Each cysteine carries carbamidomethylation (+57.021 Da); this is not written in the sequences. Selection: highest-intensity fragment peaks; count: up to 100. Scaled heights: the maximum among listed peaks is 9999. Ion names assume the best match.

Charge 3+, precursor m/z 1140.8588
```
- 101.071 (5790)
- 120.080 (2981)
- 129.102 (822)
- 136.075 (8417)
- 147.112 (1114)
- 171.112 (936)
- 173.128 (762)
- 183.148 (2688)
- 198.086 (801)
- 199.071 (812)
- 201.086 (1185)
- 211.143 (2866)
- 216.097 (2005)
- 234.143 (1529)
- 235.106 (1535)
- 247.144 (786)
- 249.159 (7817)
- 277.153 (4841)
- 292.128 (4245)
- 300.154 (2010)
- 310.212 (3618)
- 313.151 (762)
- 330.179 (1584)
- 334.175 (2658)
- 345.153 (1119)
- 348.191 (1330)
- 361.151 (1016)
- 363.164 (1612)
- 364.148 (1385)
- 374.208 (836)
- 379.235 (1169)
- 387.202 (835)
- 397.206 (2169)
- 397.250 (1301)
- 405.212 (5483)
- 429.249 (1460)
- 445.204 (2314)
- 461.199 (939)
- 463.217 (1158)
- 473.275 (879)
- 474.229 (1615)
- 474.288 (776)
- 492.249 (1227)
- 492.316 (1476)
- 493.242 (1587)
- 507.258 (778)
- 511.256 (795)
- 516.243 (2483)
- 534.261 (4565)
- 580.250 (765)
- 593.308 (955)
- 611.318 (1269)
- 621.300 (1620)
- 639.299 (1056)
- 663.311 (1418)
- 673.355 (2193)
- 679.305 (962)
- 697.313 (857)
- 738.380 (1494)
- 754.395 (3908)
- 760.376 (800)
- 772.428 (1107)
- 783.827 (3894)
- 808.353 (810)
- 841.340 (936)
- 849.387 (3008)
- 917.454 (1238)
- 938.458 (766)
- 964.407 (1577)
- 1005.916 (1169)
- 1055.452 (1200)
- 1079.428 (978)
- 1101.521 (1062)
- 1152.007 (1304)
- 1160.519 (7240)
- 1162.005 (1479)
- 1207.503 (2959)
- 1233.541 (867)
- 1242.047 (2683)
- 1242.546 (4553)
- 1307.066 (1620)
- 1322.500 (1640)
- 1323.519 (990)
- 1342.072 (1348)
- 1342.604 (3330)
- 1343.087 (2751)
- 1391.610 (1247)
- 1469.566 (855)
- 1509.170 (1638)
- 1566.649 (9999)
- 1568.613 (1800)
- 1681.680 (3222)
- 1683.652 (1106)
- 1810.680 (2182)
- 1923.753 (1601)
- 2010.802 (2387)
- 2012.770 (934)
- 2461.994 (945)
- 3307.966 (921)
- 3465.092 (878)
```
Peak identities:
147.112  y(1)
234.143  y(2)
397.206  y(3)
534.261  y(4)
663.311  y(5)
849.387  y(6)
964.407  y(7)
1079.428  y(8)
1207.503  y(9)
1566.649  y(12)
783.827  y(12)++
1681.680  y(13)
841.340  y(13)++
2010.802  y(16)
1005.916  y(16)++
1055.452  y(17)++
1160.519  y(19)++
1242.047  y(20)++
1342.072  y(22)++
1391.610  y(23)++
277.153  b(2)
405.212  b(3)
492.249  b(4)
738.380  b(6)
938.458  b(8)
1101.521  b(9)
129.102  y(1)-H2O
1152.007  y(19)-NH3++
1233.541  y(20)-NH3++
387.202  b(3)-H2O
474.229  b(4)-H2O
621.300  b(5)-H2O
249.159  a(2)
171.112  int VA
183.148  int PI-CO
198.086  int QS-H2O
201.086  int AE
211.143  int PI
216.097  int QS
235.106  int SF
247.144  int FV
292.128  int YQ
300.154  int VAE
310.212  int PIV
334.175  int SFV
345.153  int QSF-H2O
363.164  int QSF
364.148  int AEY
374.208  int YPI
461.199  int AEYP
463.217  int VAEY
473.275  int YPIV
101.071  Imm-Q
120.080  Imm-F
136.075  Imm-Y
1242.546  y(20)++ isotope
Match: LYQSFVAEYPIVSIEDPFDQDDWEHYSK
Probability correct: 99%
Molecular formula: C159H218N34O51; Calculated monoisotopic mass: 3419.5510 Da; Mass error: +1.0 ppm; Matched intensity: 70%; Organism: Marchantia polymorpha; Neutral mass: 3419.555 Da

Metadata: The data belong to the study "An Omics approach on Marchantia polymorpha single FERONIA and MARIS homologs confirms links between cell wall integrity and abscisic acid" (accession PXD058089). Sample from Marchantia polymorpha. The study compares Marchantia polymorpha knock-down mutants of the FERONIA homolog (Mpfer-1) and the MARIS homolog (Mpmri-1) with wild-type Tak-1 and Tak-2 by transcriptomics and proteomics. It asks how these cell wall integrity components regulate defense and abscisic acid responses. Recorded for this sample: run type: fraction series; material: thallus with rhizoids; pooled conditions: Tak-1, Tak-2, Mpfer-1, Mpmri-1; extract: strong cation exchange fractionation; fraction: SCX fraction 7. The peptides come from proteins digested with trypsin. For these measurements the instrument was Q Exactive Plus and fragmentation was done by HCD.